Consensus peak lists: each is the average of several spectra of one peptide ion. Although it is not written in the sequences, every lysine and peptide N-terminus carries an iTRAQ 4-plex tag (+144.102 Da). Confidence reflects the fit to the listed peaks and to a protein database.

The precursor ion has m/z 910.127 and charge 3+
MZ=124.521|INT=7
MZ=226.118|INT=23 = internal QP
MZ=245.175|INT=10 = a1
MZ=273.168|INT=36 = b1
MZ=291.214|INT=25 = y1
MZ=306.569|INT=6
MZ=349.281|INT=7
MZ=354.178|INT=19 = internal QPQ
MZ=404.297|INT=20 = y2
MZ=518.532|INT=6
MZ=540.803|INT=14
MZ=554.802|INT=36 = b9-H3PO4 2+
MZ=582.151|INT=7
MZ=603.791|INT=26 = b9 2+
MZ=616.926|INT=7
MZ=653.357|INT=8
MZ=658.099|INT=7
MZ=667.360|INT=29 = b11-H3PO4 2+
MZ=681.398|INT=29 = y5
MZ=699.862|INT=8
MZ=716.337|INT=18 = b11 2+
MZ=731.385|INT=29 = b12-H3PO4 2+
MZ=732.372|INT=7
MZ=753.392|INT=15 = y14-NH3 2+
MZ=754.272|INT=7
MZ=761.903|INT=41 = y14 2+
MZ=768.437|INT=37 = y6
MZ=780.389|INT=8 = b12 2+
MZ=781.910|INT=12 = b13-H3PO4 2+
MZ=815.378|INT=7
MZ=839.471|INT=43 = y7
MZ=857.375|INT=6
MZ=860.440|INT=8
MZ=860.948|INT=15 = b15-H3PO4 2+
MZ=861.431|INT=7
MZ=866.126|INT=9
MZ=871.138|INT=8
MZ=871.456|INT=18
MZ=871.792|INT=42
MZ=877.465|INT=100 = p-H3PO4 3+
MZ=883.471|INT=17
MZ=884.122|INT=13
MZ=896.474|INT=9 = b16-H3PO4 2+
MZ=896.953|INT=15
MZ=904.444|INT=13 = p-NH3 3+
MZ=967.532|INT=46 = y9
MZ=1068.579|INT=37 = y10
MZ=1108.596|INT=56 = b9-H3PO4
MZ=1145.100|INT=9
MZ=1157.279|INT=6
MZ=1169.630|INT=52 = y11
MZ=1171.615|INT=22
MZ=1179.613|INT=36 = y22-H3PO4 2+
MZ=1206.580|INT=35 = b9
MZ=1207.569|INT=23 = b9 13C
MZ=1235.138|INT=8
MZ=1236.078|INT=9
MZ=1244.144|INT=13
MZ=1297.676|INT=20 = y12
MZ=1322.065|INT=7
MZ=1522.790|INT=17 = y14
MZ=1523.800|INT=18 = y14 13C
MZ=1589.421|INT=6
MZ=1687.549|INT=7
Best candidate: QPS(ph)RITNGQPQQTTGAASGGYIK 65%; or QPSRIT(ph)NGQPQQTTGAASGGYIK 30%
The site of the modification is ambiguous.
Protein's organism: Mus musculus

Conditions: Species: Mus musculus. The fragments were produced by HCD.